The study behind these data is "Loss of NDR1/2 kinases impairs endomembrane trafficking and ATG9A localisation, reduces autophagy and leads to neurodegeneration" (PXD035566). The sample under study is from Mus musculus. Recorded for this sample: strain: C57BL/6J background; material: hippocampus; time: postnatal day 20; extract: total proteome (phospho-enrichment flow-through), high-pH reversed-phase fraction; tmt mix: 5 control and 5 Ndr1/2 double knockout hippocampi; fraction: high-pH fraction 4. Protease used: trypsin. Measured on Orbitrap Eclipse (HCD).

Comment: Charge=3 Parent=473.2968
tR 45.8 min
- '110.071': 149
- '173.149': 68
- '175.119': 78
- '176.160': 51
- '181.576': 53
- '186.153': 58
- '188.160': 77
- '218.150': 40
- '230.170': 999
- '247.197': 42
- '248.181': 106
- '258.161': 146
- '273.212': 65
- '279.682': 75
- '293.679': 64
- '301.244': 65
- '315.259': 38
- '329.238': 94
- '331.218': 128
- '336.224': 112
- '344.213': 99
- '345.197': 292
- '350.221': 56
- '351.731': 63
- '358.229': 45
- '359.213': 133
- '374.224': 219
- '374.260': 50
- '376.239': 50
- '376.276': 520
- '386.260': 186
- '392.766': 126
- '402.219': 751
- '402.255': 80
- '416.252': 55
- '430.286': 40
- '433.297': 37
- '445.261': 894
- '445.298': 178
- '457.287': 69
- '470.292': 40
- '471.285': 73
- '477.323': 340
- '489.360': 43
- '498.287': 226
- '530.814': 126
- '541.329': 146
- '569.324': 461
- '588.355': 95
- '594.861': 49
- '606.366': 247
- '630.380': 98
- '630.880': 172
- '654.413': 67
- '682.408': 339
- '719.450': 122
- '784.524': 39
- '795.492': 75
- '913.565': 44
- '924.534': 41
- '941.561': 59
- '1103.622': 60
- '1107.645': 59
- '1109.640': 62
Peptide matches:
1) [TMT6plex]-ERALLETK[TMT6plex] (very high, 99%)
Elemental formula: C57[13C]8H114N14[15N]2O18
Calculated mass: 1416.8706 Da
Precursor error: -1.4 ppm
Cleavages seen: 7 of 7
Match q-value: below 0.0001
Taxon: Mus musculus
Order taken from the database: none
Peak labels:
mz,ion
376.276,y1
477.323,y2
606.366,y3
719.450,y4
359.213,b1
258.161,b2++
293.679,b3++
350.221,b4++
941.561,b6
471.285,b6++
588.355,y3-H2O
498.287,b2-NH3
569.324,b3-NH3
682.408,b4-NH3
795.492,b5-NH3
924.534,b6-NH3
331.218,a1
913.565,a6
230.170,tag ion